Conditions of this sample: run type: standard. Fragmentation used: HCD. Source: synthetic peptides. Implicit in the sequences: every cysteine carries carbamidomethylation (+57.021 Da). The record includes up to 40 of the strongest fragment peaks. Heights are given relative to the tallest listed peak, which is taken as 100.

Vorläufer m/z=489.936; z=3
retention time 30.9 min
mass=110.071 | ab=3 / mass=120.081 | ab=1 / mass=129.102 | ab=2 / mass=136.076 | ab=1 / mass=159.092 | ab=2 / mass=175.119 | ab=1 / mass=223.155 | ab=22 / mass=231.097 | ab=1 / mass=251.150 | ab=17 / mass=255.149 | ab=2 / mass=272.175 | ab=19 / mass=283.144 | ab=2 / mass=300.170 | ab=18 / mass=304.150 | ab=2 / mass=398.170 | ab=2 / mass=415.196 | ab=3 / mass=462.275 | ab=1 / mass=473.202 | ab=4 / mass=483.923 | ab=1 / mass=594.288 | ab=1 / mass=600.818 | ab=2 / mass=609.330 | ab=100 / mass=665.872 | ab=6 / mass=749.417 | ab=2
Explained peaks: imm H = 110.071, imm F = 120.081, imm W = 159.092, y1 = 175.119, a2 = 223.155, b2 = 251.150, y10-17^2 = 600.818, y10^2 = 609.330, y11^2 = 665.872
Putative IDs: {"HIPFWTARGVQR": "90%"}
Formula: C68H102N22O15
Calculated monoisotopic mass: 1466.7895 Da
Share of listed intensity explained: 72%
Bond coverage: 3 of 11
Observed mass: 1466.786 Da